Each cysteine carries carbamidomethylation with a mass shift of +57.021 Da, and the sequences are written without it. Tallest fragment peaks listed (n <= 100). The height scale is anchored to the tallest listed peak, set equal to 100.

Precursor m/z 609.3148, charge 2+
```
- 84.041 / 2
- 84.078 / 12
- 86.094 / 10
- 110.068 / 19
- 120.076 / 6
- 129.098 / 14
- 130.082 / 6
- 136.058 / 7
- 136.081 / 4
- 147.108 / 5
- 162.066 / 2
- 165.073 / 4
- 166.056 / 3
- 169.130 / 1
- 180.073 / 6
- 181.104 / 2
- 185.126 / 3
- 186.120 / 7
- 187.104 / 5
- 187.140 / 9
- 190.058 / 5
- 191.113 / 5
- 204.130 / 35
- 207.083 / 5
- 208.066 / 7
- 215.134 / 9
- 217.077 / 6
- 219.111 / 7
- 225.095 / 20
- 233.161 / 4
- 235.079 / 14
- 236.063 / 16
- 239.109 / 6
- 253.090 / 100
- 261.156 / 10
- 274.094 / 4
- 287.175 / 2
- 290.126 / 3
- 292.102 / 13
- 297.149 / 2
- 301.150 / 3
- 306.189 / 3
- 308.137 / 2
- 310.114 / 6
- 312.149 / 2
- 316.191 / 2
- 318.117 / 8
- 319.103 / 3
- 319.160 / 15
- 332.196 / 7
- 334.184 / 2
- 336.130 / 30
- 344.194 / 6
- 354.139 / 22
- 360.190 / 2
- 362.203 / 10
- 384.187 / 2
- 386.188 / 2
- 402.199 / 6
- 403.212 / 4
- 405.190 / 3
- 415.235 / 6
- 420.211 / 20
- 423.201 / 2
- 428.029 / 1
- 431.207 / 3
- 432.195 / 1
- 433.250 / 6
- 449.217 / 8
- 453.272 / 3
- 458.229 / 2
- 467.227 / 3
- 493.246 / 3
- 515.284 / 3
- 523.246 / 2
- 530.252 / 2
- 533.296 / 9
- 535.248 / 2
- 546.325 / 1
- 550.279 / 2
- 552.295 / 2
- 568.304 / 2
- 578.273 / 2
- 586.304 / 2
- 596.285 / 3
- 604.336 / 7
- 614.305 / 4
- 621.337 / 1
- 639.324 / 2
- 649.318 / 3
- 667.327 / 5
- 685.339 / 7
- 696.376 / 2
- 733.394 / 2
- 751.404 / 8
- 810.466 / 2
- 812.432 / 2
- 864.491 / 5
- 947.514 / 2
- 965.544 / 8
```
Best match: DHTLFALTDGK
Chance of being right: 99%
Calculated monoisotopic mass: 1216.6088 Da
Mass error: +5.1 ppm
Bond coverage: 9 of 10
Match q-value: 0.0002
Observed mass: 1216.615 Da
Residues the ladder does not order: D1-H2
Identified fragments: 84.078 is immonium K-NH3, 86.094 is immonium L/I, 130.082 is y1-NH3, 147.108 is y1, 185.126 is internal-AL, 187.104 is y2-NH3, 204.130 is y2, 219.111 is internal-FA, 225.095 is a2, 235.079 is b2-H2O, 253.090 is b2, 261.156 is internal-LF, 301.150 is y3-H2O, 319.160 is y3, 332.196 is internal-LFA, 336.130 is b3-H2O, 354.139 is b3, 402.199 is y4-H2O, 420.211 is y4, 433.250 is internal-TLFA, 449.217 is b4-H2O, 467.227 is b4, 515.284 is y5-H2O, 533.296 is y5, 586.304 is y6-H2O, 596.285 is b5-H2O, 604.336 is y6, 614.305 is b5, 667.327 is b6-H2O, 685.339 is b6, 733.394 is y7-H2O, 751.404 is y7, 864.491 is y8, 947.514 is y9-H2O, 965.544 is y9

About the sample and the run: Phosphopeptide enrichment by HAMMOC (hydroxy acid-modified metal oxide chromatography) followed by LC-MS/MS; some runs analyse a precipitate fraction. The digestion used trypsin.